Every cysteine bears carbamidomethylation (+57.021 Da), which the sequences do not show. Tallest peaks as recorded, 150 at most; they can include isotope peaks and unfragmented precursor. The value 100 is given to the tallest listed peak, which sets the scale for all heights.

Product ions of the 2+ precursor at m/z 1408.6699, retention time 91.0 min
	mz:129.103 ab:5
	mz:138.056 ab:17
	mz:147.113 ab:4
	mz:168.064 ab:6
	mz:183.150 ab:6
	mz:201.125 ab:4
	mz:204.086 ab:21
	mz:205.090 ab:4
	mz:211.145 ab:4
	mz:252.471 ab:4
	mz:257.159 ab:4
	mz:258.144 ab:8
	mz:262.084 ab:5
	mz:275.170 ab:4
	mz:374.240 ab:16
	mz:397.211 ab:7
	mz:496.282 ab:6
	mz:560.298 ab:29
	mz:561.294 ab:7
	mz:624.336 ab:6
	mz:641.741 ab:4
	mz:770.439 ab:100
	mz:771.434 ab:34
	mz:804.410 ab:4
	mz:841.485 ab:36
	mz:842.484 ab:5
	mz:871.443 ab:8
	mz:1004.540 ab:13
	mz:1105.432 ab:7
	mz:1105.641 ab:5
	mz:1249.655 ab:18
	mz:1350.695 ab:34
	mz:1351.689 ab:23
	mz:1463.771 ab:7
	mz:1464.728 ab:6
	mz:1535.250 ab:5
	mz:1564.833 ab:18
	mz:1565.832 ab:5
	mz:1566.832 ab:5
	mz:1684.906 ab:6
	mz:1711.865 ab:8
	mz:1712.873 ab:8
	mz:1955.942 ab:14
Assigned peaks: 147.11 -> y1, 275.17 -> y2, 374.24 -> y3, 560.30 -> y5, 770.44 -> y7, 841.49 -> y8, 1004.54 -> y9, 1249.66 -> y12, 1350.70 -> y13, 1463.77 -> y14, 1564.83 -> y15, 1711.87 -> y16, 1105.43 -> b10, 129.10 -> y1-H2O, 257.16 -> y2-H2O, 201.13 -> a2, 258.14 -> a3, 183.15 -> internal PI-CO, 211.15 -> internal PI, 262.08 -> internal TC, 624.34 -> internal PIGEVQ, 842.48 -> y8 isotope, 1351.69 -> y13 isotope, 1565.83 -> y15 isotope, 1566.83 -> y15 2nd isotope, 1712.87 -> y16 isotope
What it could be:
#1 VEGDTCSLNEFTITGSTYAPIGEVQK, probability 0.90
Modifications: only the fixed ones
Formula: C121H190N30O45S
Calculated mass: 2815.3222 Da
Mass error: +1.1 ppm
Bond coverage: 12 of 25
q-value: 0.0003

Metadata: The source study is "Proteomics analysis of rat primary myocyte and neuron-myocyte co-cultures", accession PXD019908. The sample comes from Rattus norvegicus. The sample: material: neonatal cardiomyocyte and sympathetic neuron co-culture cells; treatment: co-culture with sympathetic stellate neurons. The digestion used trypsin. Measurements were performed with Q Exactive as the instrument.